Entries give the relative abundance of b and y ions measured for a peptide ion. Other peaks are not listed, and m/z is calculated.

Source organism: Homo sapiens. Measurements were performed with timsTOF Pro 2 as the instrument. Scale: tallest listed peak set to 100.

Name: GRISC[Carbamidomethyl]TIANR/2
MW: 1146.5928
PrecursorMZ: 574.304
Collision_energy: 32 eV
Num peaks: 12
327.214 15 b3
414.246 100 b4
473.283 44 y4
574.277 96 b5
574.331 45 y5
675.324 16 b6
734.361 27 y6
788.408 28 b7
821.393 16 y7
859.445 35 b8
934.477 52 y8
973.488 13 b9

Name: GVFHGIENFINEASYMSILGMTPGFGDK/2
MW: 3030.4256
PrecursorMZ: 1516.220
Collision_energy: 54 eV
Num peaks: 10
523.251 9 y5
611.330 29 b6
620.304 18 y6
721.352 22 y7
852.392 9 y8
1001.484 9 b9
1022.498 21 y10
1222.614 19 y12
1516.717 100 y14
1678.786 9 b15

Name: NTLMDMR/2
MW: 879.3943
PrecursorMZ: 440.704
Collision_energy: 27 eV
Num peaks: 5
306.159 95 y2
421.186 100 y3
552.227 45 y4
665.311 37 y5
766.359 12 y6

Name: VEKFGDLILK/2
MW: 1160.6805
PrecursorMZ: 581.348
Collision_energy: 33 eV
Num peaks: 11
260.197 56 y2
486.365 100 y4
504.282 23 b4
561.303 12 b5
601.392 47 y5
658.413 57 y6
789.414 15 b7
805.482 59 y7
902.498 24 b8
933.577 67 y8
1062.619 52 y9

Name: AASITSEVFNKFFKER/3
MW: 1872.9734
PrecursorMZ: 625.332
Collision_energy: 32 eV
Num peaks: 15
230.114 28 b3
432.257 28 y3
484.769 13 y7^2+
558.303 61 y8^2+
579.325 54 y4
607.838 45 y9^2+
672.359 33 y10^2+
715.875 26 y11^2+
726.393 49 y5
766.399 98 y12^2+
854.488 12 y6
866.457 100 y14^2+
968.531 12 y7
1115.600 47 y8
1343.711 52 y10

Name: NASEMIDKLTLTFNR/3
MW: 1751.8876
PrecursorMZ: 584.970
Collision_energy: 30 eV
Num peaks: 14
436.230 14 y3
496.798 74 y8^2+
537.278 84 y4
554.311 63 y9^2+
650.362 100 y5
676.374 86 y11^2+
740.895 71 y12^2+
751.410 66 y6
784.411 76 y13^2+
864.494 34 y7
889.408 31 b8
992.589 87 y8
1107.616 60 y9
1220.700 47 y10

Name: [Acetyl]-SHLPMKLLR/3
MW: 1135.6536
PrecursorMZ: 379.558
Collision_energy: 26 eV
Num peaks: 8
267.109 40 b2
288.203 45 y2
379.241 21 y6^2+
380.193 41 b3
401.287 100 y3
529.382 59 y4
660.423 12 y5
757.475 6 y6